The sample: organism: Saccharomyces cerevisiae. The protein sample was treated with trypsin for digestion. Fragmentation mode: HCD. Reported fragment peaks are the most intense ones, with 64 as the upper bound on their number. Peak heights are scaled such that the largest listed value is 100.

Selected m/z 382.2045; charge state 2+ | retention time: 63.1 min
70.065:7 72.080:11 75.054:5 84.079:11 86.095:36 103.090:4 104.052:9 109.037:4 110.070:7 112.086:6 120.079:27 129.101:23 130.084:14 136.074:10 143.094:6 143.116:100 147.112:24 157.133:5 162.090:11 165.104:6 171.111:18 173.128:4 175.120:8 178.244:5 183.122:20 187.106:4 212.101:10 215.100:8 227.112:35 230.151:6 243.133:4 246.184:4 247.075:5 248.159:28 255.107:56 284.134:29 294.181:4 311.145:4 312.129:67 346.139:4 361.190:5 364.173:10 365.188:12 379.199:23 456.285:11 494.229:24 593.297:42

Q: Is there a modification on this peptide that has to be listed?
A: Modifications to report: none.

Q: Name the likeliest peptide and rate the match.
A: GIVDMTK
Certainty: 95%
Other contenders: -

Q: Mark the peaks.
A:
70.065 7 ?
72.080 11 immonium V
75.054 5 ?
84.079 11 immonium K-NH3
86.095 36 immonium L/I
103.090 4 ?
104.052 9 immonium M
109.037 4 ?
110.070 7 ?
112.086 6 ?
120.079 27 ?
129.101 23 y1-H2O
130.084 14 y1-NH3
136.074 10 ?
143.094 6 ?
143.116 100 a2
147.112 24 y1
157.133 5 ?
162.090 11 ?
165.104 6 ?
171.111 18 b2
173.128 4 ?
175.120 8 ?
178.244 5 ?
183.122 20 ?
187.106 4 internal VD-CO
212.101 10 ?
215.100 8 internal VD
227.112 35 ?
230.151 6 y2-H2O
243.133 4 ?
246.184 4 ?
247.075 5 internal DM
248.159 28 y2
255.107 56 ?
284.134 29 ?
294.181 4 ?
311.145 4 ?
312.129 67 ?
346.139 4 internal VDM
361.190 5 y3-H2O
364.173 10 ?
365.188 12 ?
379.199 23 y3
456.285 11 ?
494.229 24 y4
593.297 42 y5